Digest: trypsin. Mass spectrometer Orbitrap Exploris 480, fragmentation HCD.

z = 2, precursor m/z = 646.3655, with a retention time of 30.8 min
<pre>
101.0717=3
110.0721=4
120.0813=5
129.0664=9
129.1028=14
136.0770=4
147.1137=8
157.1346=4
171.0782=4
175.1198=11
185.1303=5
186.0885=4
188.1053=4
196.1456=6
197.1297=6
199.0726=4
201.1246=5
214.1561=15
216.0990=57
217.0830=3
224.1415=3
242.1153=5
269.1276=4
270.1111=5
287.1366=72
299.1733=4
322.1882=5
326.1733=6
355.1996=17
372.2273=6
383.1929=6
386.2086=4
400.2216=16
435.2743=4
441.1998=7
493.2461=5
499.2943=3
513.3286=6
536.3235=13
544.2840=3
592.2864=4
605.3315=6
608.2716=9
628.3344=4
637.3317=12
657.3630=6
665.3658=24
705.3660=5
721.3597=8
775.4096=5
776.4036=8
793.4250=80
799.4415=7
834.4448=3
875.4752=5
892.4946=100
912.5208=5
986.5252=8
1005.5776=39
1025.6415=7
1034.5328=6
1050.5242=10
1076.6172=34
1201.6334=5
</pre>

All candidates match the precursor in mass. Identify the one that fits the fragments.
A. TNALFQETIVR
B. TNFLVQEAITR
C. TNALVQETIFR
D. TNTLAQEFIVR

Result: C, TNALVQETIFR.

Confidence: very likely
Peak labels:
| m/z | ion |
|---|---|
| 892.4946 | y7 |
| 793.4250 | y6 |
| 287.1366 | b3 |
| 216.0990 | b2 |
| 1005.5776 | y8 |
| 1076.6172 | y9 |
| 665.3658 | y5 |
| 400.2216 | b4 |
| 536.3235 | y4 |
| 175.1198 | y1 |
| 776.4036 | y6-NH3 |
| 383.1929 | b4-NH3 |
| 372.2273 | a4 |
| 270.1111 | b3-NH3 |
| 775.4096 | y6-H2O |
| 322.1882 | y2 |
| 120.0813 | F immonium |
| 875.4752 | y7-NH3 |
| 185.1303 | int(AL) |
| 199.0726 | b2-NH3 |
| 157.1346 | int(AL-CO) |
| 269.1276 | b3-H2O |
| 299.1733 | int(NAL) |
| 435.2743 | y3 |
| 188.1053 | a2 |
| 186.0885 | int(NA) |
| 499.2943 | b5 |
| 101.0717 | Q immonium |
Looks chimeric with: QITDLLDAAGM[Oxidation]K, charge 2, m/z 646.34; its peaks: y1 147.1137, y5 493.2461, y6 608.2716, y7 721.3597, y8 834.4448, y10 1050.5242